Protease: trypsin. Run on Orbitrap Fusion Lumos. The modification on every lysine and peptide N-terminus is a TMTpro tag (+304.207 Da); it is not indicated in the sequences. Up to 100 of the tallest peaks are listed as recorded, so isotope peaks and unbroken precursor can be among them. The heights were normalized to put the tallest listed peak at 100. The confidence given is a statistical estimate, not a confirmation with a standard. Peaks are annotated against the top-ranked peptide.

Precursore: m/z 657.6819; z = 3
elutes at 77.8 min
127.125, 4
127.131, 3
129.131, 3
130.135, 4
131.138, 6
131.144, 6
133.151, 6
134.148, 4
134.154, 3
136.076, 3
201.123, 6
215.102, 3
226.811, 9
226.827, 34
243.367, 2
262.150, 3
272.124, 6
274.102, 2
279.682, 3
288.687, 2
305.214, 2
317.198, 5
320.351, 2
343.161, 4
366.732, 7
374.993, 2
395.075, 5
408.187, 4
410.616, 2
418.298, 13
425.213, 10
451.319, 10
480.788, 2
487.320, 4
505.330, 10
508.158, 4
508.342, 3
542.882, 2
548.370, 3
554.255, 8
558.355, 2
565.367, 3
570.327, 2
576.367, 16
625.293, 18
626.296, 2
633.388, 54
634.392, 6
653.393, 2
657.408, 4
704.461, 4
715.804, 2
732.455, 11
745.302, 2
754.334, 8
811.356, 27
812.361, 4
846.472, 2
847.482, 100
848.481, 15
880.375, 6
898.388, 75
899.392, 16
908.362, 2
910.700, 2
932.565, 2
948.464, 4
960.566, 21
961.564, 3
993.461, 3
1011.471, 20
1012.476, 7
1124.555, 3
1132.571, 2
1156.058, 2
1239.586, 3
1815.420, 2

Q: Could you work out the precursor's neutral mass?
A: Evaluating 3 × (m/z − 1.00728) gives 1970.024 Da.

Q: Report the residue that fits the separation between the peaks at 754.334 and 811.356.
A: The two peaks differ by 57.022; this matches glycine (G), residue mass 57.021.

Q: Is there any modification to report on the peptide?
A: Modifications to report: none.

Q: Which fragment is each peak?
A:
847.48  b6
898.39  y8
633.39  b4
811.36  y7
960.57  b7
1011.47  y9
625.29  y5
899.39  y8 isotope
576.37  b3
848.48  b6 isotope
418.30  b1
732.46  b5
425.21  y3
505.33  b2
554.26  y4
754.33  y6
1012.48  y9 isotope
880.38  y8-18
131.14  reporter ion
272.12  internal-GVD
133.15  reporter ion
634.39  b4 isotope
131.14  reporter ion
201.12  internal-LS
812.36  y7 isotope
704.46  a5
134.15  reporter ion
127.13  reporter ion
343.16  internal-AGVD
408.19  y3-17
130.14  reporter ion
487.32  b2-18
993.46  y9-18
961.56  b7 isotope
127.13  reporter ion
1239.59  y11
136.08  immonium Y
262.15  y2
129.13  reporter ion
1124.56  y10
215.10  internal-VD
134.15  reporter ion
548.37  a3
626.30  y5 isotope
274.10  internal-SGE
932.57  a7
558.36  b3-18
305.21  intact tag

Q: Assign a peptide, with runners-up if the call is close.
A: LSAGVDLLSGEAEYSR
Assignment confidence: very strong, 99%

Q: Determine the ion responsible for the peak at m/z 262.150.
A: m/z 262.150 is assigned as y2, that is, the last 2 residues (SR), charge 1+.

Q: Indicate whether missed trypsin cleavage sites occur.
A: No.